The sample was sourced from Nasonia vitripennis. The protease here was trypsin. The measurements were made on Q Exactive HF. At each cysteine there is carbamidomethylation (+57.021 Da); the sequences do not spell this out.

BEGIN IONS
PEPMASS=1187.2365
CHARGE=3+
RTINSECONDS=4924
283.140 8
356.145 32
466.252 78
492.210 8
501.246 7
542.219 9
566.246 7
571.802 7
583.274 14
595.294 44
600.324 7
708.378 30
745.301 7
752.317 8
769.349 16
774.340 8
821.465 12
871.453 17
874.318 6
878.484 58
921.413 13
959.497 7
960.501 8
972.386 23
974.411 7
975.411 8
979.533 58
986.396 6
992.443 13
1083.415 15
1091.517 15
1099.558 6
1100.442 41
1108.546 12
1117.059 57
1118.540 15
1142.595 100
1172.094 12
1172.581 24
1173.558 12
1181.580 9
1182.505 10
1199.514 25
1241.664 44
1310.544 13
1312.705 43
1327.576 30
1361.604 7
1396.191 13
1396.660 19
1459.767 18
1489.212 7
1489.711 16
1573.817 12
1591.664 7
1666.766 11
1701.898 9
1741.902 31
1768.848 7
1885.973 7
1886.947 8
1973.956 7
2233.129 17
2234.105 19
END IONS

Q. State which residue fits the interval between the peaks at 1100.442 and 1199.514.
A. The gap equals 99.072 and corresponds to valine (V), which has a residue mass of 99.068.

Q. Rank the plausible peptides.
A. LNPEEWGCNVQPYSGSPANFAVYTGLIEPHGR [fairly confident]

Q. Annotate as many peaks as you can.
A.
283.140 PAN internal
356.145 PEE internal
466.252 y4
492.210 PYSGS internal
501.246 PANFA internal
566.246 b5-NH3
571.802 y10²⁺
583.274 b5
595.294 y5
708.378 y6
752.317 b6-NH3
769.349 b6
821.465 y7
871.453 y16²⁺
878.484 y8
979.533 y9
986.396 b8
1083.415 b9-NH3
1100.442 b9
1108.546 y21-NH3²⁺
1117.059 y21²⁺
1142.595 y10
1172.094 y22-H2O²⁺
1172.581 y22-NH3²⁺
1182.505 b10-NH3
1199.514 b10
1241.664 y11
1310.544 b11-NH3
1312.705 y12
1327.576 b11
1459.767 y13
1489.212 y27²⁺
1489.711 y27²⁺ M+1
1573.817 y14
1666.766 y30²⁺
1741.902 y16
1885.973 y18
2233.129 y21

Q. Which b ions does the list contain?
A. b5, b6, b8, b9, b10 and b11.

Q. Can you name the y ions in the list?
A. y4, y5, y6, y7, y8, y9, y10, y11, y12, y13, y14, y16, y18, y21, y27 and y30.

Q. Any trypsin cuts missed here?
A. The peptide contains none.